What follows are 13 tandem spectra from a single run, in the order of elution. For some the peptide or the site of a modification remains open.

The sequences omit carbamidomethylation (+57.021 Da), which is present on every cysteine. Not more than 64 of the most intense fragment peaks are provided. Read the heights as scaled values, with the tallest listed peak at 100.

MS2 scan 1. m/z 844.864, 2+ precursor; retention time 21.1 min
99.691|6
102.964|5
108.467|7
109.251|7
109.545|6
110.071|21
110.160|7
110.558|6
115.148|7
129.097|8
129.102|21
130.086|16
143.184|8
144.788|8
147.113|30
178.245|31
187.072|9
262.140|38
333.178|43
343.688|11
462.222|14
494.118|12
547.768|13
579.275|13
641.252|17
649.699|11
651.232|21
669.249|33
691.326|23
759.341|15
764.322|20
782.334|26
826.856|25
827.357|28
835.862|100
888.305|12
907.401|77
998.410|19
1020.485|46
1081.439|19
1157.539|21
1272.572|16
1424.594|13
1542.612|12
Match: [+42.0106]-EGSTDHLSETQEADK (medium, 65%)
Annotation:
99.691|6 [unassigned]
102.964|5 [unassigned]
108.467|7 [unassigned]
109.251|7 [unassigned]
109.545|6 [unassigned]
110.071|21 [immonium H]
110.160|7 [unassigned]
110.558|6 [unassigned]
115.148|7 [unassigned]
129.097|8 [unassigned]
129.102|21 [y1-H2O]
130.086|16 [y1-NH3]
143.184|8 [unassigned]
144.788|8 [unassigned]
147.113|30 [y1]
178.245|31 [unassigned]
187.072|9 [AD internal]
262.140|38 [y2]
333.178|43 [y3]
343.688|11 [unassigned]
462.222|14 [y4]
494.118|12 [unassigned]
547.768|13 [unassigned]
579.275|13 [y10++]
641.252|17 [a6]
649.699|11 [unassigned]
651.232|21 [b6-H2O]
669.249|33 [b6]
691.326|23 [y6]
759.341|15 [y14++]
764.322|20 [b7-H2O]
782.334|26 [b7]
826.856|25 [unassigned]
827.357|28 [unassigned]
835.862|100 [precursor-H2O++]
888.305|12 [unassigned]
907.401|77 [y8]
998.410|19 [b9]
1020.485|46 [y9]
1081.439|19 [b10-H2O]
1157.539|21 [y10]
1272.572|16 [y11]
1424.594|13 [unassigned]
1542.612|12 [b14]

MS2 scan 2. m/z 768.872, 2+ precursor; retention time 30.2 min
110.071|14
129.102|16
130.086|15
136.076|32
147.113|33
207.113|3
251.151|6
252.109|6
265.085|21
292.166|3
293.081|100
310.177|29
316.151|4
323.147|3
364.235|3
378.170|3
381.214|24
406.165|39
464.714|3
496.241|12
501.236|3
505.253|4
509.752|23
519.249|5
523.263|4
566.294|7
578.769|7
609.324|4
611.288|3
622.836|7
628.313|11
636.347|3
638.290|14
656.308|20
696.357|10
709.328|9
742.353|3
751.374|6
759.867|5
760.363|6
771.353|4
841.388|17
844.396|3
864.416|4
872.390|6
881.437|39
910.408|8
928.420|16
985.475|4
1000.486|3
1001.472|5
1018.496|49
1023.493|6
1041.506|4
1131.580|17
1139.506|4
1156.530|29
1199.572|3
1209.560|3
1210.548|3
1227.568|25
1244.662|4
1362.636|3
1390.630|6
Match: M[+31.9898]ELLHNASIDAYK (fairly high, 85%)
Calculated monoisotopic mass: 1535.7290 Da
Bond coverage: 10 of 12
Residues the ladder does not order: M1-E2, N6-A7
Annotation:
110.071|14 [immonium H]
129.102|16 [y1-H2O]
130.086|15 [y1-NH3]
136.076|32 [immonium Y]
147.113|33 [y1]
207.113|3 [unassigned]
251.151|6 [LH internal]
252.109|6 [HN internal]
265.085|21 [a2]
292.166|3 [y2-H2O]
293.081|100 [b2]
310.177|29 [y2]
316.151|4 [SID internal]
323.147|3 [HNA internal]
364.235|3 [LLH internal]
378.170|3 [a3]
381.214|24 [y3]
406.165|39 [b3]
464.714|3 [b8++]
496.241|12 [y4]
501.236|3 [b4-H2O]
505.253|4 [unassigned]
509.752|23 [y9++]
519.249|5 [b4]
523.263|4 [unassigned]
566.294|7 [y10++]
578.769|7 [b10++]
609.324|4 [y5]
611.288|3 [unassigned]
622.836|7 [y11++]
628.313|11 [a5]
636.347|3 [unassigned]
638.290|14 [unassigned]
656.308|20 [b5]
696.357|10 [y6]
709.328|9 [unassigned]
742.353|3 [unassigned]
751.374|6 [unassigned]
759.867|5 [precursor-H2O++]
760.363|6 [precursor-NH3++]
771.353|4 [unassigned]
841.388|17 [b7]
844.396|3 [unassigned]
864.416|4 [y8-NH3]
872.390|6 [unassigned]
881.437|39 [y8]
910.408|8 [b8-H2O]
928.420|16 [b8]
985.475|4 [unassigned]
1000.486|3 [y9-H2O]
1001.472|5 [y9-NH3]
1018.496|49 [y9]
1023.493|6 [b9-H2O]
1041.506|4 [b9]
1131.580|17 [y10]
1139.506|4 [b10-NH3]
1156.530|29 [b10]
1199.572|3 [a11]
1209.560|3 [b11-H2O]
1210.548|3 [b11-NH3]
1227.568|25 [b11]
1244.662|4 [y11]
1362.636|3 [a12]
1390.630|6 [b12]

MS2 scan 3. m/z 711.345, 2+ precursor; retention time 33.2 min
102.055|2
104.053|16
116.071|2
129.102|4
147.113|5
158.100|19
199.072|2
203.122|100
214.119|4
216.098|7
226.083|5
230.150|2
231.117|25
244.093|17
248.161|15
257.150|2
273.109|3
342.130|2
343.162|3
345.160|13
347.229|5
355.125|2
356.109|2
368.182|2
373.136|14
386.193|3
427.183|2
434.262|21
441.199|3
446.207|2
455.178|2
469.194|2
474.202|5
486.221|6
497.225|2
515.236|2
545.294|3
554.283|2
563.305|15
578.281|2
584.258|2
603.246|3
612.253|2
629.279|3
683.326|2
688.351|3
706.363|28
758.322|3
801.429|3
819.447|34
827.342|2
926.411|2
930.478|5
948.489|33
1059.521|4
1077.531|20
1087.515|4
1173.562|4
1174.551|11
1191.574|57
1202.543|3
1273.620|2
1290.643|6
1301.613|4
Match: MVNEELE[+14.0157]ESVTK (fairly high, 90%)
Calculated monoisotopic mass: 1420.6756 Da
Bond coverage: 11 of 11
Residues the ladder does not order: none
Annotation:
102.055|2 [immonium E]
104.053|16 [immonium M]
116.071|2 [unassigned]
129.102|4 [y1-H2O]
147.113|5 [y1]
158.100|19 [unassigned]
199.072|2 [unassigned]
203.122|100 [a2]
214.119|4 [VN internal]
216.098|7 [NE-CO internal]
226.083|5 [NE-H2O internal]
230.150|2 [y2-H2O]
231.117|25 [b2]
244.093|17 [NE internal]
248.161|15 [y2]
257.150|2 [LE[+14.0157] internal]
273.109|3 [E[+14.0157]E internal]
342.130|2 [unassigned]
343.162|3 [VNE internal]
345.160|13 [b3]
347.229|5 [y3]
355.125|2 [NEE-H2O internal]
356.109|2 [unassigned]
368.182|2 [ELE[+14.0157]-H2O internal]
373.136|14 [NEE internal]
386.193|3 [ELE[+14.0157] internal]
427.183|2 [unassigned]
434.262|21 [y4]
441.199|3 [unassigned]
446.207|2 [a4]
455.178|2 [unassigned]
469.194|2 [unassigned]
474.202|5 [b4]
486.221|6 [NEEL internal]
497.225|2 [unassigned]
515.236|2 [EELE[+14.0157] internal]
545.294|3 [y5-H2O]
554.283|2 [unassigned]
563.305|15 [y5]
578.281|2 [unassigned]
584.258|2 [unassigned]
603.246|3 [b5]
612.253|2 [unassigned]
629.279|3 [unassigned]
683.326|2 [unassigned]
688.351|3 [y6-H2O]
706.363|28 [y6]
758.322|3 [unassigned]
801.429|3 [y7-H2O]
819.447|34 [y7]
827.342|2 [unassigned]
926.411|2 [unassigned]
930.478|5 [y8-H2O]
948.489|33 [y8]
1059.521|4 [y9-H2O]
1077.531|20 [y9]
1087.515|4 [unassigned]
1173.562|4 [y10-H2O]
1174.551|11 [unassigned]
1191.574|57 [y10]
1202.543|3 [unassigned]
1273.620|2 [y11-NH3]
1290.643|6 [y11]
1301.613|4 [unassigned]

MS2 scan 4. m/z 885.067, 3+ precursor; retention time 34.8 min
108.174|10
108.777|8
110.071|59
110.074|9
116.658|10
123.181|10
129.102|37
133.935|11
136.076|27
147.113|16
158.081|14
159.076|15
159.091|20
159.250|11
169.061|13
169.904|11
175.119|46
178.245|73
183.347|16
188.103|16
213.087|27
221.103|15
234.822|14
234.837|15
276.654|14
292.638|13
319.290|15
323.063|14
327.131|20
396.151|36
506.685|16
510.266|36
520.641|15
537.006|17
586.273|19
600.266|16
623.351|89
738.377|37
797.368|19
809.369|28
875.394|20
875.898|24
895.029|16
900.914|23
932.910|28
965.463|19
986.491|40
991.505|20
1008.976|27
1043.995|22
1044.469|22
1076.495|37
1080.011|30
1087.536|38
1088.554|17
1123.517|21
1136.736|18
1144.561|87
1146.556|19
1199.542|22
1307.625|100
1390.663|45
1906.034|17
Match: ETNSAASKN[+0.9840]SAHM[+15.9949]YGTTFDISFTR (fairly high, 90%)
Calculated monoisotopic mass: 2652.1762 Da
Bond coverage: 11 of 23
Residues the ladder does not order: E1-K8, S10-H12, T17-F18, S21-T23
Annotation:
108.174|10 [unassigned]
108.777|8 [unassigned]
110.071|59 [immonium H]
110.074|9 [unassigned]
116.658|10 [unassigned]
123.181|10 [unassigned]
129.102|37 [unassigned]
133.935|11 [unassigned]
136.076|27 [immonium Y]
147.113|16 [unassigned]
158.081|14 [unassigned]
159.076|15 [SA internal]
159.091|20 [unassigned]
159.250|11 [unassigned]
169.061|13 [unassigned]
169.904|11 [unassigned]
175.119|46 [y1]
178.245|73 [unassigned]
183.347|16 [unassigned]
188.103|16 [unassigned]
213.087|27 [b2-H2O]
221.103|15 [unassigned]
234.822|14 [unassigned]
234.837|15 [unassigned]
276.654|14 [unassigned]
292.638|13 [unassigned]
319.290|15 [unassigned]
323.063|14 [unassigned]
327.131|20 [b3-H2O]
396.151|36 [unassigned]
506.685|16 [unassigned]
510.266|36 [y4]
520.641|15 [unassigned]
537.006|17 [unassigned]
586.273|19 [unassigned]
600.266|16 [b12++]
623.351|89 [y5]
738.377|37 [y6]
797.368|19 [unassigned]
809.369|28 [unassigned]
875.394|20 [y15++]
875.898|24 [y15++ isotope]
895.029|16 [unassigned]
900.914|23 [y16-CH4SO++]
932.910|28 [y16++]
965.463|19 [unassigned]
986.491|40 [y8]
991.505|20 [unassigned]
1008.976|27 [unassigned]
1043.995|22 [unassigned]
1044.469|22 [unassigned]
1076.495|37 [unassigned]
1080.011|30 [unassigned]
1087.536|38 [y9]
1088.554|17 [unassigned]
1123.517|21 [unassigned]
1136.736|18 [unassigned]
1144.561|87 [y10]
1146.556|19 [unassigned]
1199.542|22 [unassigned]
1307.625|100 [y11]
1390.663|45 [y12-CH4SO]
1906.034|17 [unassigned]

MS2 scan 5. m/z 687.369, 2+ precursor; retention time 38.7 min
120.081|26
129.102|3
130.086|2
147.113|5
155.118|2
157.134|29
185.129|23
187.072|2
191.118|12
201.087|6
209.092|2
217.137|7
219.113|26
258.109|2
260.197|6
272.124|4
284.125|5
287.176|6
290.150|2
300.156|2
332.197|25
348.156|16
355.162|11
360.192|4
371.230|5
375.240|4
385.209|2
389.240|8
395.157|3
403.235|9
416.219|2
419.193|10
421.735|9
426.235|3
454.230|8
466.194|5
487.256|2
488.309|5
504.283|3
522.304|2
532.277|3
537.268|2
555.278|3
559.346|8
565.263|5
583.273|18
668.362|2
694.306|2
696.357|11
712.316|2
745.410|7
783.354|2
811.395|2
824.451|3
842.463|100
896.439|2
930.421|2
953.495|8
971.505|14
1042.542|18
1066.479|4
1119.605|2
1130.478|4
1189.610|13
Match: AIFAEPGEAVEIK (high, 99%)
Calculated monoisotopic mass: 1372.7238 Da
Bond coverage: 10 of 12
Residues the ladder does not order: A1-I2, G7-E8
Annotation:
120.081|26 [immonium F]
129.102|3 [y1-H2O]
130.086|2 [y1-NH3]
147.113|5 [y1]
155.118|2 [unassigned]
157.134|29 [a2]
185.129|23 [b2]
187.072|2 [GE internal]
191.118|12 [FA-CO internal]
201.087|6 [AE internal]
209.092|2 [unassigned]
217.137|7 [unassigned]
219.113|26 [FA internal]
258.109|2 [GEA internal]
260.197|6 [y2]
272.124|4 [unassigned]
284.125|5 [EPG internal]
287.176|6 [unassigned]
290.150|2 [unassigned]
300.156|2 [EAV internal]
332.197|25 [b3]
348.156|16 [FAE internal]
355.162|11 [AEPG internal]
360.192|4 [unassigned]
371.230|5 [y3-H2O]
375.240|4 [a4]
385.209|2 [unassigned]
389.240|8 [y3]
395.157|3 [unassigned]
403.235|9 [b4]
416.219|2 [unassigned]
419.193|10 [unassigned]
421.735|9 [y8++]
426.235|3 [unassigned]
454.230|8 [PGEAV internal]
466.194|5 [unassigned]
487.256|2 [unassigned]
488.309|5 [y4]
504.283|3 [a5]
522.304|2 [unassigned]
532.277|3 [b5]
537.268|2 [unassigned]
555.278|3 [unassigned]
559.346|8 [y5]
565.263|5 [unassigned]
583.273|18 [PGEAVE internal]
668.362|2 [unassigned]
694.306|2 [unassigned]
696.357|11 [unassigned]
712.316|2 [unassigned]
745.410|7 [y7]
783.354|2 [unassigned]
811.395|2 [unassigned]
824.451|3 [y8-H2O]
842.463|100 [y8]
896.439|2 [unassigned]
930.421|2 [unassigned]
953.495|8 [y9-H2O]
971.505|14 [y9]
1042.542|18 [y10]
1066.479|4 [unassigned]
1119.605|2 [unassigned]
1130.478|4 [unassigned]
1189.610|13 [y11]

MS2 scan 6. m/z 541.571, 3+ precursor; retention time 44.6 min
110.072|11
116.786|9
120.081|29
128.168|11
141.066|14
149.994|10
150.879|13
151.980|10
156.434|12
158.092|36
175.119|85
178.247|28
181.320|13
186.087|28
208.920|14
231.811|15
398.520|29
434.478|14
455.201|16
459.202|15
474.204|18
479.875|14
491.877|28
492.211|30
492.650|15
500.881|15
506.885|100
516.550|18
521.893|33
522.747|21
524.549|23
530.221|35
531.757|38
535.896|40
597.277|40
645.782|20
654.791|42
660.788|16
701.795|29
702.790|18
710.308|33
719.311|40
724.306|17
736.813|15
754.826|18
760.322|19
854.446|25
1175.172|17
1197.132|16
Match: NAEDMPLWIQPDR + a calcium ion in place of two protons (+37.947 Da) (site open) (fairly high, 90%)
Annotation:
110.072|11 [unassigned]
116.786|9 [unassigned]
120.081|29 [unassigned]
128.168|11 [unassigned]
141.066|14 [unassigned]
149.994|10 [unassigned]
150.879|13 [unassigned]
151.980|10 [unassigned]
156.434|12 [unassigned]
158.092|36 [a2]
175.119|85 [y1]
178.247|28 [unassigned]
181.320|13 [unassigned]
186.087|28 [b2]
208.920|14 [unassigned]
231.811|15 [unassigned]
398.520|29 [unassigned]
434.478|14 [unassigned]
455.201|16 [unassigned]
459.202|15 [unassigned]
474.204|18 [unassigned]
479.875|14 [y11+++]
491.877|28 [unassigned]
492.211|30 [unassigned]
492.650|15 [unassigned]
500.881|15 [unassigned]
506.885|100 [unassigned]
516.550|18 [unassigned]
521.893|33 [unassigned]
522.747|21 [y8-H2O++]
524.549|23 [unassigned]
530.221|35 [unassigned]
531.757|38 [y8++]
535.896|40 [precursor-NH3+++]
597.277|40 [y9++]
645.782|20 [y10-H2O++]
654.791|42 [y10++]
660.788|16 [unassigned]
701.795|29 [unassigned]
702.790|18 [unassigned]
710.308|33 [y11-H2O++]
719.311|40 [y11++]
724.306|17 [unassigned]
736.813|15 [unassigned]
754.826|18 [y12++]
760.322|19 [unassigned]
854.446|25 [unassigned]
1175.172|17 [unassigned]
1197.132|16 [unassigned]

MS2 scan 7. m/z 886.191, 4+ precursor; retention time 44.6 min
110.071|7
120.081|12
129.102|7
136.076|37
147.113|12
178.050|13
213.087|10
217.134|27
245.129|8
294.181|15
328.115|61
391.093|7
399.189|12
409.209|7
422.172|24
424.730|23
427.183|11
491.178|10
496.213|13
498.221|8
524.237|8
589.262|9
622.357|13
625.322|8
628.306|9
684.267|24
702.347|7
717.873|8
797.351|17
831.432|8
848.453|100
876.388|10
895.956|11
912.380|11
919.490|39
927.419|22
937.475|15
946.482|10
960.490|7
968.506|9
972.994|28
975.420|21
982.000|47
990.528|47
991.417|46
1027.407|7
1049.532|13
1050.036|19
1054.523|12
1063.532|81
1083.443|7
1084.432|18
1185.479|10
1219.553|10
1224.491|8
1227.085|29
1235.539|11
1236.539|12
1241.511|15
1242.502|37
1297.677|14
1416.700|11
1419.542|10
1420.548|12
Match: no peptide assigned

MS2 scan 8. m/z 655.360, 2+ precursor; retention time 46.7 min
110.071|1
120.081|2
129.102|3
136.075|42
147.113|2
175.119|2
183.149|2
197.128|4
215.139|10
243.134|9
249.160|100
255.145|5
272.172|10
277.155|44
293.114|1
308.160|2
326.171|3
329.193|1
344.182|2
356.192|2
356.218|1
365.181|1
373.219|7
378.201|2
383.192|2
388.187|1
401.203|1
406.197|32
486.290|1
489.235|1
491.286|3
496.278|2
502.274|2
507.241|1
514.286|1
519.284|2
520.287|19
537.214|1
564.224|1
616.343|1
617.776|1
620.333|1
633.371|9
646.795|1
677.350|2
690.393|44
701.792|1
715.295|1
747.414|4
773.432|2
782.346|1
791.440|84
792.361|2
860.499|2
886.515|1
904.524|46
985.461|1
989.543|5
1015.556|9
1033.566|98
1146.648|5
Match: unassigned

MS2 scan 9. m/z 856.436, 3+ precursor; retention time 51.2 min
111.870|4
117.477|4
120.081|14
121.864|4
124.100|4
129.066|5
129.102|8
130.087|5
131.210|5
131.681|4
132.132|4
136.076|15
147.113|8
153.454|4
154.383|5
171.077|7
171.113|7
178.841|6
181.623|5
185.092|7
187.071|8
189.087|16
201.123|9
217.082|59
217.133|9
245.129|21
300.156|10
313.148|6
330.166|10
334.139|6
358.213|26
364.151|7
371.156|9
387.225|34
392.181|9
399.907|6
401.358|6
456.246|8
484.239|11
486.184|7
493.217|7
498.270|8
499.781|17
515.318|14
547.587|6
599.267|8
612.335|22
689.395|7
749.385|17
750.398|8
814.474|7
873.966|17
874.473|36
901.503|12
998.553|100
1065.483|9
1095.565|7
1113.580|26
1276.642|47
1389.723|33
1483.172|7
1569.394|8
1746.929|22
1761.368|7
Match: TDIGEFSAPFILYDPSGEIKPE[+14.0157]K (fairly high, 90%)
Calculated monoisotopic mass: 2566.2843 Da
Bond coverage: 13 of 22
Residues the ladder does not order: T1-D2, G4-A8, P9-F10, G17-I19, P21-E22
Annotation:
111.870|4 [unassigned]
117.477|4 [unassigned]
120.081|14 [immonium F]
121.864|4 [unassigned]
124.100|4 [unassigned]
129.066|5 [unassigned]
129.102|8 [y1-H2O]
130.087|5 [y1-NH3]
131.210|5 [unassigned]
131.681|4 [unassigned]
132.132|4 [unassigned]
136.076|15 [immonium Y]
147.113|8 [y1]
153.454|4 [unassigned]
154.383|5 [unassigned]
171.077|7 [unassigned]
171.113|7 [IG internal]
178.841|6 [unassigned]
181.623|5 [unassigned]
185.092|7 [PS internal]
187.071|8 [GE internal]
189.087|16 [a2]
201.123|9 [unassigned]
217.082|59 [b2]
217.133|9 [PF-CO internal]
245.129|21 [PF internal]
300.156|10 [IGE internal]
313.148|6 [unassigned]
330.166|10 [b3]
334.139|6 [GEF internal]
358.213|26 [PFI internal]
364.151|7 [EFS internal]
371.156|9 [PSGE internal]
387.225|34 [y3]
392.181|9 [LYD internal]
399.907|6 [unassigned]
401.358|6 [unassigned]
456.246|8 [unassigned]
484.239|11 [PSGEI internal]
486.184|7 [unassigned]
493.217|7 [unassigned]
498.270|8 [unassigned]
499.781|17 [y9++]
515.318|14 [y4]
547.587|6 [unassigned]
599.267|8 [unassigned]
612.335|22 [PSGEIK internal]
689.395|7 [unassigned]
749.385|17 [PFILYD internal]
750.398|8 [unassigned]
814.474|7 [y7]
873.966|17 [y15++]
874.473|36 [unassigned]
901.503|12 [y8]
998.553|100 [y9]
1065.483|9 [b10]
1095.565|7 [y10-H2O]
1113.580|26 [y10]
1276.642|47 [y11]
1389.723|33 [y12]
1483.172|7 [unassigned]
1569.394|8 [unassigned]
1746.929|22 [y15]
1761.368|7 [unassigned]

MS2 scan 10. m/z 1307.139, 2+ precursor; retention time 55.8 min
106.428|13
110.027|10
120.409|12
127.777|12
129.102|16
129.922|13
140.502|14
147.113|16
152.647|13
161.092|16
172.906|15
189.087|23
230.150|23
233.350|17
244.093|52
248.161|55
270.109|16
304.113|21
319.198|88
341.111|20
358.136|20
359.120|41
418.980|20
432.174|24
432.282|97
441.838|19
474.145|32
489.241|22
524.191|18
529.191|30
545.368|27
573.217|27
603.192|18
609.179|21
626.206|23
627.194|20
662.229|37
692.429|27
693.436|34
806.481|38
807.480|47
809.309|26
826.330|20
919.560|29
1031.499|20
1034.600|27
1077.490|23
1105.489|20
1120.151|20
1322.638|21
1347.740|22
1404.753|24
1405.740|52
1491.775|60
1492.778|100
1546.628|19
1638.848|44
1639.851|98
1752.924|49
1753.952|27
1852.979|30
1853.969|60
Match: STDQNDVTLFSGADQN[+0.9840]LNFILATK (low, 60%); STDQN[+0.9840]DVTLFSGADQNLNFILATK (very low, 30%)
Annotation for the first candidate:
106.428|13 [unassigned]
110.027|10 [unassigned]
120.409|12 [unassigned]
127.777|12 [unassigned]
129.102|16 [y1-H2O]
129.922|13 [unassigned]
140.502|14 [unassigned]
147.113|16 [y1]
152.647|13 [unassigned]
161.092|16 [a2]
172.906|15 [unassigned]
189.087|23 [b2]
230.150|23 [y2-H2O]
233.350|17 [unassigned]
244.093|52 [DQ internal]
248.161|55 [y2]
270.109|16 [unassigned]
304.113|21 [b3]
319.198|88 [y3]
341.111|20 [unassigned]
358.136|20 [DQN internal]
359.120|41 [DQN[+0.9840] internal]
418.980|20 [unassigned]
432.174|24 [b4]
432.282|97 [y4]
441.838|19 [unassigned]
474.145|32 [unassigned]
489.241|22 [unassigned]
524.191|18 [unassigned]
529.191|30 [b5-NH3]
545.368|27 [y5]
573.217|27 [unassigned]
603.192|18 [unassigned]
609.179|21 [unassigned]
626.206|23 [unassigned]
627.194|20 [unassigned]
662.229|37 [unassigned]
692.429|27 [y6]
693.436|34 [unassigned]
806.481|38 [y7]
807.480|47 [unassigned]
809.309|26 [unassigned]
826.330|20 [unassigned]
919.560|29 [y8]
1031.499|20 [unassigned]
1034.600|27 [y9]
1077.490|23 [unassigned]
1105.489|20 [unassigned]
1120.151|20 [unassigned]
1322.638|21 [unassigned]
1347.740|22 [unassigned]
1404.753|24 [unassigned]
1405.740|52 [y13]
1491.775|60 [unassigned]
1492.778|100 [y14]
1546.628|19 [unassigned]
1638.848|44 [unassigned]
1639.851|98 [y15]
1752.924|49 [y16]
1753.952|27 [unassigned]
1852.979|30 [unassigned]
1853.969|60 [y17]

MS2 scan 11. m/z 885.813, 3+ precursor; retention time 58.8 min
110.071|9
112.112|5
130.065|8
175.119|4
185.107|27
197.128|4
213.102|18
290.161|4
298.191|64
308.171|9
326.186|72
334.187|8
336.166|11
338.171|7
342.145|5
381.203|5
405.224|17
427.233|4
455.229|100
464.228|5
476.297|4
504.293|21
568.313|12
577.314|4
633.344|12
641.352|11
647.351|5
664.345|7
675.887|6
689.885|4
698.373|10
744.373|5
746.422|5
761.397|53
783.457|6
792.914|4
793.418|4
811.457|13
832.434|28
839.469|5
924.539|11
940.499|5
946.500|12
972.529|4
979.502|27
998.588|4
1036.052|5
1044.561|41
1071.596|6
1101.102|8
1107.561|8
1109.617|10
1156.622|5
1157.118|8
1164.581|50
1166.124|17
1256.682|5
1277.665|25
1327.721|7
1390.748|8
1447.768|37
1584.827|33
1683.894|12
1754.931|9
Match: [+26.0157]-IWEIPVHAVHGLLGQFAPSLGMTR (fairly high, 85%)
Calculated monoisotopic mass: 2654.4155 Da
Bond coverage: 19 of 23
Residues the ladder does not order: I1-W2, P5-V6, G21-T23
Annotation:
110.071|9 [immonium H]
112.112|5 [a1]
130.065|8 [unassigned]
175.119|4 [y1]
185.107|27 [unassigned]
197.128|4 [PV internal]
213.102|18 [unassigned]
290.161|4 [unassigned]
298.191|64 [a2]
308.171|9 [VHA internal]
326.186|72 [b2]
334.187|8 [PVH internal]
336.166|11 [unassigned]
338.171|7 [unassigned]
342.145|5 [unassigned]
381.203|5 [y7++]
405.224|17 [PVHA internal]
427.233|4 [a3]
455.229|100 [b3]
464.228|5 [y4]
476.297|4 [unassigned]
504.293|21 [PVHAV internal]
568.313|12 [b4]
577.314|4 [y5]
633.344|12 [b11++]
641.352|11 [PVHAVH internal]
647.351|5 [b5-H2O]
664.345|7 [y6]
675.887|6 [unassigned]
689.885|4 [b12++]
698.373|10 [unassigned]
744.373|5 [y7-NH3]
746.422|5 [b13++]
761.397|53 [y7]
783.457|6 [unassigned]
792.914|4 [y15++]
793.418|4 [y15++ isotope]
811.457|13 [unassigned]
832.434|28 [y8]
839.469|5 [unassigned]
924.539|11 [unassigned]
940.499|5 [unassigned]
946.500|12 [y18++]
972.529|4 [b8]
979.502|27 [y9]
998.588|4 [unassigned]
1036.052|5 [y20-NH3++]
1044.561|41 [y20++]
1071.596|6 [b9]
1101.102|8 [y21++]
1107.561|8 [y10]
1109.617|10 [unassigned]
1156.622|5 [y22-H2O++]
1157.118|8 [y22-NH3++]
1164.581|50 [y11]
1166.124|17 [unassigned]
1256.682|5 [unassigned]
1277.665|25 [y12]
1327.721|7 [unassigned]
1390.748|8 [y13]
1447.768|37 [y14]
1584.827|33 [y15]
1683.894|12 [y16]
1754.931|9 [y17]

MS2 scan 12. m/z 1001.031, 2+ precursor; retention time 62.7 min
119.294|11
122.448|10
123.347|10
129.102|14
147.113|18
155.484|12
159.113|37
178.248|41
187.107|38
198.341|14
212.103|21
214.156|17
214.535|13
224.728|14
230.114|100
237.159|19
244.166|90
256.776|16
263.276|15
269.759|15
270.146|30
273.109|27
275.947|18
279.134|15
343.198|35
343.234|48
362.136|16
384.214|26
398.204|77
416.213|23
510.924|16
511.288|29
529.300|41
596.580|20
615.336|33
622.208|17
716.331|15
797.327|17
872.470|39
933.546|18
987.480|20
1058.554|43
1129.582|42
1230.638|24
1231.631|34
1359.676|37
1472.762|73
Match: SVTQILETAWSAVE[+14.0157]EVPK (low, 45%); SVTQILETAWSAVEE[+14.0157]VPK (low, 45%)
Annotation for the first candidate:
119.294|11 [unassigned]
122.448|10 [unassigned]
123.347|10 [unassigned]
129.102|14 [y1-H2O]
147.113|18 [y1]
155.484|12 [unassigned]
159.113|37 [a2]
178.248|41 [unassigned]
187.107|38 [b2]
198.341|14 [unassigned]
212.103|21 [TQ-H2O internal]
214.156|17 [unassigned]
214.535|13 [unassigned]
224.728|14 [unassigned]
230.114|100 [TQ internal]
237.159|19 [unassigned]
244.166|90 [y2]
256.776|16 [unassigned]
263.276|15 [unassigned]
269.759|15 [unassigned]
270.146|30 [b3-H2O]
273.109|27 [E[+14.0157]E internal]
275.947|18 [unassigned]
279.134|15 [unassigned]
343.198|35 [TQI internal]
343.234|48 [y3]
362.136|16 [unassigned]
384.214|26 [unassigned]
398.204|77 [b4-H2O]
416.213|23 [b4]
510.924|16 [unassigned]
511.288|29 [b5-H2O]
529.300|41 [b5]
596.580|20 [unassigned]
615.336|33 [y5]
622.208|17 [unassigned]
716.331|15 [unassigned]
797.327|17 [unassigned]
872.470|39 [b8]
933.546|18 [unassigned]
987.480|20 [unassigned]
1058.554|43 [y9]
1129.582|42 [b10]
1230.638|24 [y11]
1231.631|34 [y11 isotope]
1359.676|37 [y12]
1472.762|73 [y13]

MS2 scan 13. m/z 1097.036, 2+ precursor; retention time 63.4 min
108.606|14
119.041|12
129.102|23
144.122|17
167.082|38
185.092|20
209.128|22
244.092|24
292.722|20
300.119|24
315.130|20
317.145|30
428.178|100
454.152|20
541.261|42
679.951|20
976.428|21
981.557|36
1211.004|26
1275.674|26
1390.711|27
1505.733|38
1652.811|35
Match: [+42.0106]-AADQLFDDFFFNFIANKK (very low, 35%)
Annotation:
108.606|14 [unassigned]
119.041|12 [unassigned]
129.102|23 [y1-H2O]
144.122|17 [unassigned]
167.082|38 [b2-H2O]
185.092|20 [b2]
209.128|22 [unassigned]
244.092|24 [DQ internal]
292.722|20 [unassigned]
300.119|24 [b3]
315.130|20 [ADQ internal]
317.145|30 [unassigned]
428.178|100 [b4]
454.152|20 [unassigned]
541.261|42 [b5]
679.951|20 [unassigned]
976.428|21 [unassigned]
981.557|36 [y8]
1211.004|26 [unassigned]
1275.674|26 [y10]
1390.711|27 [y11]
1505.733|38 [y12]
1652.811|35 [y13]

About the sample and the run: Source species: Prevotella intermedia ATCC 25611 = DSM 20706. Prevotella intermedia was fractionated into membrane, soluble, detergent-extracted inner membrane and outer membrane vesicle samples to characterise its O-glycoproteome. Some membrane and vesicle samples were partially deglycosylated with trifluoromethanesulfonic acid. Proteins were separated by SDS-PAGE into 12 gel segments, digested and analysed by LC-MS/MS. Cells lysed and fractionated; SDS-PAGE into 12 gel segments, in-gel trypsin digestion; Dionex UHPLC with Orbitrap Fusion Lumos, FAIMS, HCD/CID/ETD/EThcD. Digest: trypsin. The experiment used Orbitrap Fusion Lumos as its mass spectrometer.